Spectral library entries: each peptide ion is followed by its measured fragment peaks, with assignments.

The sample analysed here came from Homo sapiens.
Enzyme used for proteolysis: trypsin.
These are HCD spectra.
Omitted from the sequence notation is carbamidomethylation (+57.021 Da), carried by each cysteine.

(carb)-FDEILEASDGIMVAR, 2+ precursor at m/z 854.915
    (120.08, 12) (immonium F)
    (136.08, 12)
    (163.09, 19) (a(1))
    (175.12, 24) (y(1))
    (191.08, 18) (b(1))
    (245.08, 45) (internal DE)
    (246.16, 18) (y(2))
    (263.10, 23)
    (306.11, 70) (b(2))
    (317.13, 10)
    (336.12, 10)
    (392.14, 32)
    (407.16, 17) (a(3))
    (435.15, 100) (b(3))
    (476.27, 15) (y(4))
    (548.23, 45) (b(4))
    (646.37, 60) (y(6))
    (661.32, 14) (b(5))
    (761.40, 15) (y(7))
    (848.43, 38) (y(8))
    (919.47, 70) (y(9))
    (1030.49, 16) (y(10)-H2O)
    (1048.51, 67) (y(10))
    (1161.59, 87) (y(11))
ID confidence: 0.99

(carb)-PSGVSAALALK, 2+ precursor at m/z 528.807
    (120.08, 8)
    (129.10, 21) (y(1)-H2O)
    (130.09, 9) (y(1)-NH3)
    (136.08, 11)
    (141.07, 39) (b(1))
    (147.11, 25) (y(1))
    (157.10, 9) (internal GV)
    (175.12, 13)
    (181.06, 6)
    (181.07, 8)
    (185.09, 7)
    (185.13, 6) (internal AL)
    (200.10, 9) (a(2))
    (201.12, 5)
    (210.09, 27) (b(2)-H2O)
    (217.08, 13)
    (226.12, 8)
    (228.10, 17) (b(2))
    (230.11, 16) (internal SAA)
    (239.11, 10)
    (240.13, 5) (internal VSA-H2O)
    (256.17, 10) (internal AAL)
    (258.15, 6) (internal VSA)
    (260.20, 28) (y(2))
    (267.11, 100) (b(3)-H2O)
    (270.18, 8)
    (277.12, 11)
    (285.12, 30) (b(3))
    (295.18, 5)
    (313.19, 5)
    (325.19, 6)
    (327.20, 5) (internal AALA)
    (331.23, 35) (y(3))
    (338.18, 16)
    (343.20, 15) (internal SAAL)
    (366.18, 8) (b(4)-H2O)
    (384.19, 12) (b(4))
    (386.24, 6)
    (394.17, 7)
    (395.68, 6)
    (396.22, 16)
    (412.18, 7)
    (414.24, 24)
    (415.19, 6)
    (424.19, 5)
    (435.20, 5)
    (444.32, 20) (y(4))
    (455.23, 6)
    (473.24, 6)
    (483.22, 20)
    (511.29, 6)
    (515.36, 20) (y(5))
    (524.25, 5) (b(6)-H2O)
    (570.32, 5)
    (586.39, 20) (y(6))
    (595.28, 5) (b(7)-H2O)
    (596.30, 12)
    (657.36, 6)
    (667.34, 5)
    (673.43, 83) (y(7))
    (772.49, 16) (y(8))
    (829.52, 28) (y(9))
    (916.55, 33) (y(10))
    (926.53, 43)
ID confidence: 0.99